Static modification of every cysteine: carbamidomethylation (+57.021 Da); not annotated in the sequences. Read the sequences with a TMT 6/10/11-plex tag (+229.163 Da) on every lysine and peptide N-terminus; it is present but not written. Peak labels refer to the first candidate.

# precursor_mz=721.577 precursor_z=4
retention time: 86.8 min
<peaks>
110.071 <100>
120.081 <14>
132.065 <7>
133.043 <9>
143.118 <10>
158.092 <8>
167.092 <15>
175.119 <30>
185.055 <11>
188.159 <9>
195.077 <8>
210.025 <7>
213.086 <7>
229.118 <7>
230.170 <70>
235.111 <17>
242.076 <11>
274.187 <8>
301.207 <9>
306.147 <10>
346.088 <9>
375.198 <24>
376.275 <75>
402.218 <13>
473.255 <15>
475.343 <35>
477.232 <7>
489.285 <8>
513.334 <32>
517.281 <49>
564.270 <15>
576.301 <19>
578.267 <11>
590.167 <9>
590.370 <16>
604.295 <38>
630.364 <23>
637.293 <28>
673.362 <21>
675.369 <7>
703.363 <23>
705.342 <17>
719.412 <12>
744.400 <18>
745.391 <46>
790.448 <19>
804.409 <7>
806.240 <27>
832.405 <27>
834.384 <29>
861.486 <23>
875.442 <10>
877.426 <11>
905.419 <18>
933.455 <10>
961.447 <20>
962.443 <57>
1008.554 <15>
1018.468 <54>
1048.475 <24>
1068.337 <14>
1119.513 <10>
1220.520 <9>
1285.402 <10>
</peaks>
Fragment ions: [(110.07, "imm(H)"), (376.28, "y1"), (230.17, "cleaved tag"), (962.44, "b7"), (517.28, "b3"), (745.39, "b5"), (513.33, "y2"), (630.36, "b4"), (673.36, "y3"), (905.42, "b6"), (744.40, "y4"), (877.43, "a6"), (875.44, "y5"), (346.09, "internal DDD"), (1220.52, "y8"), (133.04, "imm(C(cam))"), (489.29, "a3")]
Best match: GTELDCGIETDSGVDDDMACHK (prob. 99%)
Chemical formula: C110[13C]8H189N29[15N]2O46S3; Bond coverage: 11 of 21; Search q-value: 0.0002; Protein: Caspase-3 (CASP3, P42574); Measured neutral mass: 2882.279 Da; Order taken from the database: G1-E3, I8-V14

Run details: Organism: Homo sapiens. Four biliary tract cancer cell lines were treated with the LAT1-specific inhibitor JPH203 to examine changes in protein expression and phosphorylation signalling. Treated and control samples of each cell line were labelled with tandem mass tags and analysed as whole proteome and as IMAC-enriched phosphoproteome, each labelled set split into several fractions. Conditions of this sample: strain: KKU-213; material: biliary tract cancer cells; extract: whole proteome. Digest: trypsin. Acquisition was done on Q Exactive.